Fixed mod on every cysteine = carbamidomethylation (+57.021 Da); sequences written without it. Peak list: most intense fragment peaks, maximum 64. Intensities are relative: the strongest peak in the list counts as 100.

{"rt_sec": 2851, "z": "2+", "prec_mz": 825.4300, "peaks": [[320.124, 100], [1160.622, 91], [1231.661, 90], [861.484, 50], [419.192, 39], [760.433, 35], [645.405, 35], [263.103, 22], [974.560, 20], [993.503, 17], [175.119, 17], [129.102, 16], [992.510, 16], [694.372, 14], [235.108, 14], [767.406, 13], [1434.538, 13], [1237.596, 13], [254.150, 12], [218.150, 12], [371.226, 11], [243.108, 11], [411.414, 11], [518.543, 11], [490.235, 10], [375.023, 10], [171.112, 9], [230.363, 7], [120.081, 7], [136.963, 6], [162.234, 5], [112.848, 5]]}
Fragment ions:
mz,ion
175.119,y1+ +R
645.405,y5+
760.433,y6+ +D
861.484,y7+ +T
974.560,y8+ +L
1160.622,y10+ +GQ(+0.98)
1231.661,y11+ +A
694.372,y13++ +GV
263.103,b2+ +DF
320.124,b3+ +G
419.192,b4+ +V
490.235,b5+ +A
235.108,a2+
171.112,internal VA
120.081,Imm-F
Match: DFGVAGQ(+0.98)LTDTQIKR
Certainty: 99%
Formula: C71H116N20O25; Backbone bonds with an ion: 9 of 14; Residues the ladder does not order: D1-F2, G6-Q7, T11-K14

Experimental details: Derived from Homo sapiens. Fragmentation was carried out by HCD.